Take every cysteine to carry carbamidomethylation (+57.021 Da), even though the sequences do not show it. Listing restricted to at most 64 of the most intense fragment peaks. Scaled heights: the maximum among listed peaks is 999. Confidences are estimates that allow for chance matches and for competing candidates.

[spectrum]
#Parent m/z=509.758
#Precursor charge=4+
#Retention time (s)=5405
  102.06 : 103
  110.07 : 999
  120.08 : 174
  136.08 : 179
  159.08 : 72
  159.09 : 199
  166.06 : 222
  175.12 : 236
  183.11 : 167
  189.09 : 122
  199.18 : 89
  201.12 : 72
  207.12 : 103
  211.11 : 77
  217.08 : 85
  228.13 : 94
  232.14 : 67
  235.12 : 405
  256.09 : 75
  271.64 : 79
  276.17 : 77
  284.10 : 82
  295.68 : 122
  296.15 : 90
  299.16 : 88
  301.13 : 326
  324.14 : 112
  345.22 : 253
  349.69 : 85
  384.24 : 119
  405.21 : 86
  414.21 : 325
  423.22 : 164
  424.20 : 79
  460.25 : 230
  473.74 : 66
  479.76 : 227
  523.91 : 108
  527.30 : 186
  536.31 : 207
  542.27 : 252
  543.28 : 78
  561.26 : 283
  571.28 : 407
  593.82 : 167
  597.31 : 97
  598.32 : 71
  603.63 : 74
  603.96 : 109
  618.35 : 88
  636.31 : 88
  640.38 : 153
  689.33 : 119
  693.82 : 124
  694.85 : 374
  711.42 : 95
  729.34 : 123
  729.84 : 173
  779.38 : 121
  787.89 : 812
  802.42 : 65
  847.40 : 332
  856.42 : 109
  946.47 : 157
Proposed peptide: INPHWSDDILFHETRR (very strong)
Share of listed intensity explained: 58% | Bond coverage: 10 of 15 | Order not shown by the fragments: I1-N2, S6-D7, H12-R15
Peak labels: 102.06 (immonium E); 110.07 (immonium H); 120.08 (immonium F); 159.09 (immonium W); 175.12 (y1); 207.12 (internal PH-CO); 211.11 (b2-NH3); 228.13 (b2); 235.12 (internal PH); 296.15 (internal HW-CO); 324.14 (internal HW); 349.69 (y5++); 414.21 (y6-H2O++); 423.22 (y6++); 479.76 (y7++); 527.30 (y8-H2O++); 536.31 (y8++); 571.28 (y13+++); 593.82 (y9++); 603.63 (y14+++); 603.96 (y14+++ M+1); 694.85 (y11++); 729.84 (b12-NH3++); 779.38 (y12-NH3++); 787.89 (y12++); 847.40 (y13-H2O++); 856.42 (y13++)
Looks chimeric with: YHLLLATGSEADSTHVSYHDIGR, charge 5, m/z 509.25; its peaks: 232.14 (y2); 301.13 (b2); 345.22 (y3); 460.25 (y4); 597.31 (y5); 640.38 (b5); 711.42 (b6); 946.47 (y8)

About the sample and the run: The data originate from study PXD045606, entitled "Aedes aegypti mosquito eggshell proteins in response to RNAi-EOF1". The sample is from Aedes aegypti aegypti. Sample details: material: eggshell from mature ovarian follicles; extract: 6 M guanidine hydrochloride extraction, gel band; time: 4 days after blood meal. Digestion of the proteins employed trypsin. Instrument: Q Exactive Plus.